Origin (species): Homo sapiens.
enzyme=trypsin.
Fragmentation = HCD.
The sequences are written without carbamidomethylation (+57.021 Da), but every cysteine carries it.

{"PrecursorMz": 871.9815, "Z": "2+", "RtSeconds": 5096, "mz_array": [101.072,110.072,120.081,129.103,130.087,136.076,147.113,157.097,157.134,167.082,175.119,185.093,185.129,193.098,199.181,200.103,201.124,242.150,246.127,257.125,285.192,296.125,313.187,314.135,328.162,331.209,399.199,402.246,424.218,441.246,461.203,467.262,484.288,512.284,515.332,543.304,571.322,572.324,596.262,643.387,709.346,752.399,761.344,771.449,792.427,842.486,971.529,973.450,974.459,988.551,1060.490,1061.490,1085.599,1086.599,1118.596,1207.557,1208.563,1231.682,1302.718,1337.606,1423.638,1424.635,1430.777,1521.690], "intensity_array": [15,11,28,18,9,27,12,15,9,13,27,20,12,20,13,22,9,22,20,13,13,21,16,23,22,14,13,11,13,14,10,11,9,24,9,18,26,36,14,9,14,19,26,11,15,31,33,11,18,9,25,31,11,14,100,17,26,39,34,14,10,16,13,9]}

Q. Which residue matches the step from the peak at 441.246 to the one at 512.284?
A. Gap: 71.038 | Match: alanine (A) | Residue mass: 71.037

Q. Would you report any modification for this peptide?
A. No modifications to list.

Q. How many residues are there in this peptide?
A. Number of residues: 17.

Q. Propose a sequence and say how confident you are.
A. LAGAQAIFEAQQLAGVR [99%]

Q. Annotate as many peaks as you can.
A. 175.119: y1+, 331.209: y3+, 402.246: y4+, 515.332: y5+, 643.387: y6+, 771.449: y7+, 842.486: y8+, 971.529: y9+, 1118.596: y10+, 1231.682: y11+, 1302.718: y12+, 1430.777: y13+, 185.129: b2+, 242.150: b3+, 313.187: b4+, 441.246: b5+, 512.284: b6+, 424.218: b5-NH3+, 157.134: a2+, 285.192: a4+, 484.288: a6+, 200.103: int(AGA), 257.125: int(GAQ), 328.162: int(AQQ), 101.072: Imm-Q, 120.081: Imm-F
Likely co-fragmented peptide: GYPSEFSTYLNFCR, 2+, precursor 870.89. Ions: 596.262: y4+, 709.346: y5+, 1060.490: y8+, 1207.557: y9+, 1423.638: y11+